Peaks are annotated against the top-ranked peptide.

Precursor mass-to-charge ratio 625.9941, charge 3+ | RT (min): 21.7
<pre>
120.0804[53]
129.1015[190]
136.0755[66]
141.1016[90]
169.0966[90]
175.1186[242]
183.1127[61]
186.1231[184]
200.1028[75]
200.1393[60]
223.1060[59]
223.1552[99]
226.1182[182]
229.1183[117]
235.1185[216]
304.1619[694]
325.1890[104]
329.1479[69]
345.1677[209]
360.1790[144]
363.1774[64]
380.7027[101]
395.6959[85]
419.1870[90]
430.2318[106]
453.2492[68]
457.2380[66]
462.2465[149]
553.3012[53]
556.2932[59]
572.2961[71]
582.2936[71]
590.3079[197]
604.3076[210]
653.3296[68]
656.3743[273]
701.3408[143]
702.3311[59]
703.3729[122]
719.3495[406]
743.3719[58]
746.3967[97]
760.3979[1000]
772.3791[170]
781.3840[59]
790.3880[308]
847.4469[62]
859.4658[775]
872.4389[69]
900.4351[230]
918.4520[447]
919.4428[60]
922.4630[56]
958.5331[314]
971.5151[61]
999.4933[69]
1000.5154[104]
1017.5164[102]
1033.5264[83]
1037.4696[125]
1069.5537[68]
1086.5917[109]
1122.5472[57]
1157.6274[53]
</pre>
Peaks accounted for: 175.1186 y1 +R, 304.1619 y2 +E, 419.1870 y3 +D, 604.3076 y4 +K(cam), 703.3729 y5 +V, 760.3979 y6 +G, 380.7027 y6++, 859.4658 y7 +V, 430.2318 y7++, 958.5331 y8 +V, 1086.5917 y9 +Q, 1157.6274 y10 +A, 235.1185 b2 +HP, 363.1774 b3 +Q, 462.2465 b4 +V, 590.3079 b5 +Q, 719.3495 b6 +E, 360.1790 b6++, 790.3880 b7 +A, 395.6959 b7++, 918.4520 b8 +Q, 1017.5164 b9 +V, 743.3719 y6-NH3, 1069.5537 y9-NH3, 345.1677 b3-H2O, 572.2961 b5-H2O, 701.3408 b6-H2O, 702.3311 b6-NH3, 772.3791 b7-H2O, 900.4351 b8-H2O, 999.4933 b9-H2O, 200.1028 int AQ, 226.1182 int PQ, 325.1890 int PQV, 329.1479 int QEA, 453.2492 int PQVQ, 457.2380 int GVK(cam)D, 653.3296 int PQVQEA
Likeliest peptide: HPQVQEAQVVGVK(cam)DER
Match probability: 0.90
Mods: carbamidomethylation on K13
Chemical formula: C79H130N26O27
Monoisotopic mass: 1874.9599 Da
Matched intensity: 76%
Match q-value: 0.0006
Source protein: Medium-chain acyl-CoA ligase ACSF2, mitochondrial (Acsf2, Q8VCW8)
Observed mass: 1874.960 Da
Order taken from the database: H1-P2

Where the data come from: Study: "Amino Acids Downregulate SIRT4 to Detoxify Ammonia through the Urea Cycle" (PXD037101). The sample comes from Mus musculus. The proteins had been digested by trypsin. Instrument: Orbitrap Fusion Lumos; fragmentation: HCD.